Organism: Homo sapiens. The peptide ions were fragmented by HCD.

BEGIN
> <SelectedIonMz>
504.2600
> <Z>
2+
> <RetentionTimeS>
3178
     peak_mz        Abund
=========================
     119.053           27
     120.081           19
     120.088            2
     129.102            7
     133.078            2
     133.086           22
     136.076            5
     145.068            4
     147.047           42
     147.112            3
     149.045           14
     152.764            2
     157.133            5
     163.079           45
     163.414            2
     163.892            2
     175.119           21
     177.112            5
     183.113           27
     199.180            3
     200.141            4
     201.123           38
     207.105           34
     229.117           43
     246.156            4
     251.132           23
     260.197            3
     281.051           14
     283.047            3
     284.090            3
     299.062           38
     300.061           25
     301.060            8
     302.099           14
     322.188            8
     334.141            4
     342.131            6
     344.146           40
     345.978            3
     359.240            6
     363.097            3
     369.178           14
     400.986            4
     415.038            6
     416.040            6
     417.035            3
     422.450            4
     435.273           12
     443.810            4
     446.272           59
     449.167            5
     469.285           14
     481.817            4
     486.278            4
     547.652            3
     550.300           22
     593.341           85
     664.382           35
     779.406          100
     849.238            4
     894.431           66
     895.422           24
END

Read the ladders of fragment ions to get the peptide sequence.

Charge 2+ and m/z 504.2600 put the neutral mass of the precursor at 1006.505 Da.

With water plus a proton (19.018) as the starting point, the y ladder from the C-terminus reads:
y1 175.119: +156.101 = R
y2 246.156: +71.037 = A
y3 359.240: +113.084 = L/I
y4 446.272: +87.032 = S
y5 593.341: +147.069 = F
y6 664.382: +71.041 = A
y7 779.406: +115.024 = D
y8 894.431: +115.025 = D
Final y -> MH+: 113.08 = L/I

b ladder (N-terminus first), start = proton (1.007):
b2 229.117: +228.110 = possibly D + L/I, or E + V, or M + P
b3 344.146: +115.029 = D

Calculated mass 1006.508 Da; matched peptide IDDAFSLAR. These steps cannot tell L from I.

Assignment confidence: confident, 99%
Assignments: {"imm(F)": 120.08, "y1": 175.12, "a2": 201.12, "b2": 229.12, "y2": 246.16, "int DDA": 302.10, "int DAF": 334.14, "b3": 344.15, "y3": 359.24, "y4": 446.27, "int DDAF": 449.17, "y5": 593.34, "y6": 664.38, "y7": 779.41, "y8": 894.43}